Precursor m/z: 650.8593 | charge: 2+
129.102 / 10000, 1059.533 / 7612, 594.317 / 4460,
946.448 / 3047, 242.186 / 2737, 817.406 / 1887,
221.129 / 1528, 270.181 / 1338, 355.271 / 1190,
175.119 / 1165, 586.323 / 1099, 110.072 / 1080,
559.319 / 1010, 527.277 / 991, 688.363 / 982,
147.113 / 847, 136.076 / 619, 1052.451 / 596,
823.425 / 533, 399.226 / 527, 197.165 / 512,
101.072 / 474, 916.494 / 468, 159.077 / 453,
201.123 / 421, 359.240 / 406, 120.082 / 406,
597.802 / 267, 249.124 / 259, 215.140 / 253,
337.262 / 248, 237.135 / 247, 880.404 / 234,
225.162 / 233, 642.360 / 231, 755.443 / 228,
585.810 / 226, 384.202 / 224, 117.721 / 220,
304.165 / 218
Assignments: 175.119: y1; 359.240: y3; 559.319: y5; 688.363: y6; 817.406: y7; 946.448: y8; 1059.533: y9; 594.317: y10^2; 242.186: b2; 355.271: b3; 585.810: y10-NH3^2; 225.162: b2-NH3; 337.262: b3-H2O
Proposed peptides: {"IKLEEEAEIAR": "99%"}
Molecular formula: C56H97N15O20; Mass error: +0.5 ppm; Intensity explained: 51%; Protein match: Eukaryotic translation initiation factor 5B (PSYICH_LOCUS5341, A0A9P0GBQ5); Location: 317-327; Protein's organism: Psylliodes chrysocephalus; Neutral mass: 1299.704 Da

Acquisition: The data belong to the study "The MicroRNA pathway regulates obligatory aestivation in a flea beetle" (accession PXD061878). Organism: Psylliodes chrysocephalus. Recorded for this sample: material: whole body, adult females (pool of 4). The peptides come from proteins digested with trypsin. Precursors were fragmented using HCD; instrument: Q Exactive.